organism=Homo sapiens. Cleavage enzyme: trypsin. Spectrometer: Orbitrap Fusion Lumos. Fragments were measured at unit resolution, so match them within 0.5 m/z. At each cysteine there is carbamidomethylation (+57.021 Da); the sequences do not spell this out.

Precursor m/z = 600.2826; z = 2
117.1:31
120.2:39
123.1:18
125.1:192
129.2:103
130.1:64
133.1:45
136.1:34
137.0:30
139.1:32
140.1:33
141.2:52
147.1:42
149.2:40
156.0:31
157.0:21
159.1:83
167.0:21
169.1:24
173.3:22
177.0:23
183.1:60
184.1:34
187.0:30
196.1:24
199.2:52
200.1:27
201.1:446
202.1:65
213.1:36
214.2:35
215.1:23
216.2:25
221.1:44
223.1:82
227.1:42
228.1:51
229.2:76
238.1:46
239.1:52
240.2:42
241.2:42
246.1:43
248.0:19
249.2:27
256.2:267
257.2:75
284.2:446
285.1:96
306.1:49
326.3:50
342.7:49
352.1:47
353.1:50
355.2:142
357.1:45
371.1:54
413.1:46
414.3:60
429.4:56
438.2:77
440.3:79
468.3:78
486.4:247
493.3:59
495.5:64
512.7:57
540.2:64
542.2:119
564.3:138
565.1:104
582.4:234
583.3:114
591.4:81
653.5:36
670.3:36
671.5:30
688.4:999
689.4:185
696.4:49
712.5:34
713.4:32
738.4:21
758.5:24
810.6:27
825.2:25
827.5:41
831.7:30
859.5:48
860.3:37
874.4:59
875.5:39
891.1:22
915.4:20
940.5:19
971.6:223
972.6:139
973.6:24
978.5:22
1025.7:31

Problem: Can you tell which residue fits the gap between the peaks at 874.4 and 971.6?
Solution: The spacing comes out at 97.2. That corresponds to proline (P), residue mass 97.1.

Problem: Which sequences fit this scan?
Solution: DIPWPEGEEK
How sure: confident
Other contenders: none in contention

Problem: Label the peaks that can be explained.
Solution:
- y1-18, 129.2
- y1, 147.1
- imm. W, 159.1
- a2, 201.1
- b2, 229.2
- b3, 326.3
- y8(2+), 486.4
- y6, 688.4
- y6 M+1, 689.4
- b6, 738.4
- y7, 874.4
- y7 M+1, 875.5
- y8, 971.6
- y8 M+1, 972.6

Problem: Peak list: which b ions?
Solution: b2, b3 and b6.

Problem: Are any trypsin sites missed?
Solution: Missed sites: 0.

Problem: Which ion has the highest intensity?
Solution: For m/z 688.4, the assignment is y6: the last 6 residues (PEGEEK), charge 1+.